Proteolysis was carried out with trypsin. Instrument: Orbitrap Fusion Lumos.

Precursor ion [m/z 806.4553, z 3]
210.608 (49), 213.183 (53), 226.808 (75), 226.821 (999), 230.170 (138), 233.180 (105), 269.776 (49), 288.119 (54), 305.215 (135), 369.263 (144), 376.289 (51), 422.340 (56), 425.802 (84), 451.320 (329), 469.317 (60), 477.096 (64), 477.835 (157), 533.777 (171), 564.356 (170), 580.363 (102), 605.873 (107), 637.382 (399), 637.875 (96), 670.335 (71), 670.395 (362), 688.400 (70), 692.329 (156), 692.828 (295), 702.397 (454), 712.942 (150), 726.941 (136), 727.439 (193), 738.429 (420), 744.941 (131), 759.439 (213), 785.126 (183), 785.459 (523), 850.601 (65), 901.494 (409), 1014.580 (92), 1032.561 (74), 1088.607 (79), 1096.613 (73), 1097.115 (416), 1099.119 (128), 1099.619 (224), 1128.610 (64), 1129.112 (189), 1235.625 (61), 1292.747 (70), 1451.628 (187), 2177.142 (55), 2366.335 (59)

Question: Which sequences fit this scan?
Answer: [TMTpro]-K[TMTpro]ISW[Trp->Kynurenin]M[Oxidation]EIYTGEK[TMTpro]
P(correct): 90%
Next best: nothing close

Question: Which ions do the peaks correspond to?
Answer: 288.12 [int. TGE], 305.22 [whole tag], 369.26 [b1++], 425.80 [b2++], 451.32 [y1], 469.32 [b3++], 564.36 [b4++], 580.36 [y2], 637.38 [y3], 637.88 [b5++], 702.40 [b6++], 738.43 [y4], 785.13 [p-CH4SO+++], 850.60 [b2], 901.49 [y5], 1014.58 [y6]

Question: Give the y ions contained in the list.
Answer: y1, y2, y3, y4, y5 and y6.

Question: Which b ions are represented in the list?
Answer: b1, b2, b3, b4, b5 and b6.